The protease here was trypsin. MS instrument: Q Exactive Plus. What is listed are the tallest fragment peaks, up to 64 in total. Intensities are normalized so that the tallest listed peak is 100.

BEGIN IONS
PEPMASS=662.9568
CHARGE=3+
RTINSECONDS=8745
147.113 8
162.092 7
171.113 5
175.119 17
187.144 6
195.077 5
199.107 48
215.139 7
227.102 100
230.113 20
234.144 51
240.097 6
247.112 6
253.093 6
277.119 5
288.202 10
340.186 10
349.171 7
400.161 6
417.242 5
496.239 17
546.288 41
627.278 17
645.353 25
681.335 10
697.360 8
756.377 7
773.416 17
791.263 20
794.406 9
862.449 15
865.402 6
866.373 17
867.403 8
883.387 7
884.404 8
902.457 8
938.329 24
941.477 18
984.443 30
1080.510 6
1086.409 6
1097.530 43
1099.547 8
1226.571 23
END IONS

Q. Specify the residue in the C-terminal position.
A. Arginine, R.

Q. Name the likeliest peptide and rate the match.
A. DHFM[Oxidation]DEFFEQVEEIR, probability 99%

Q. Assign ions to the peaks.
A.
y1 175.119
b2 253.093
y2 288.202
b3 400.161
y3 417.242
y4 546.288
y5 645.353
y6-NH3 756.377
y6 773.416
b6 791.263
y7 902.457
b7 938.329

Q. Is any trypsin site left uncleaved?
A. Zero.